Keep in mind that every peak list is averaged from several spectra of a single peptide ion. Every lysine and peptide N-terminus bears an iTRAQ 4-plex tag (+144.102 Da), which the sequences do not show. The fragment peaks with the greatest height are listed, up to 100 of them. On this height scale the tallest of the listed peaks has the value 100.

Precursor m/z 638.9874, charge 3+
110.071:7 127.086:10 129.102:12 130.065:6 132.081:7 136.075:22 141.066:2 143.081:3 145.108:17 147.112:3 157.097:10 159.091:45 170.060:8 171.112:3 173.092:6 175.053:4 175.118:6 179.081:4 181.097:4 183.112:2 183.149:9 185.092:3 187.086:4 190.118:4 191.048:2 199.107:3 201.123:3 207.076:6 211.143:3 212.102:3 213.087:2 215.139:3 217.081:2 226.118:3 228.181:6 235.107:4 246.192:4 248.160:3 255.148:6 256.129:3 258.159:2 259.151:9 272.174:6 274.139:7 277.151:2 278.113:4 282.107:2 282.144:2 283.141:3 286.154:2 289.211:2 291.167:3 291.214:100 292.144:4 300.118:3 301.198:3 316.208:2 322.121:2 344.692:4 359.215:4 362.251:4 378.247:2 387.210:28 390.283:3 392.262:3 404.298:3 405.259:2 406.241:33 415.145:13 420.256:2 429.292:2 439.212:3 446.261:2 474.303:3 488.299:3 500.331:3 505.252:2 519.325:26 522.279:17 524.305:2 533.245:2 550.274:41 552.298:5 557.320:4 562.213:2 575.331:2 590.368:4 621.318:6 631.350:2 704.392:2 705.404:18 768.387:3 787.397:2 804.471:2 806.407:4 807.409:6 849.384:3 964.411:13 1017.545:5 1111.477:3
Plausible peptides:
1. NQYPSDDFVWLDK (99%)
Mods: only the fixed ones
Molecular formula: C83[13C]6H127N19[15N]2O26
Calculated mass: 1913.9403 Da
Share of listed intensity explained: 60%
Order taken from the database: P4-D6
Labelled peaks:
m/z 291.214: y(1)+
m/z 406.241: y(2)+
m/z 519.325: y(3)+
m/z 705.404: y(4)+
m/z 804.471: y(5)+
m/z 259.151: b(1)+
m/z 387.210: b(2)+
m/z 550.274: b(3)+
m/z 849.384: b(6)+
m/z 964.411: b(7)+
m/z 1111.477: b(8)+
m/z 344.692: y(4)-NH3++
m/z 533.245: b(3)-NH3+
m/z 359.215: a(2)+
m/z 522.279: a(3)+
m/z 157.097: int PS-CO
m/z 185.092: int PS
m/z 258.159: int VW-CO
m/z 282.107: int PSD-H2O
m/z 286.154: int VW
m/z 300.118: int PSD
m/z 415.145: int PSDD
m/z 562.213: int PSDDF
m/z 136.075: Imm-Y
m/z 159.091: Imm-W
m/z 145.108: whole tag

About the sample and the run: Organism: Plasmodium falciparum. Fragmentation was done with HCD.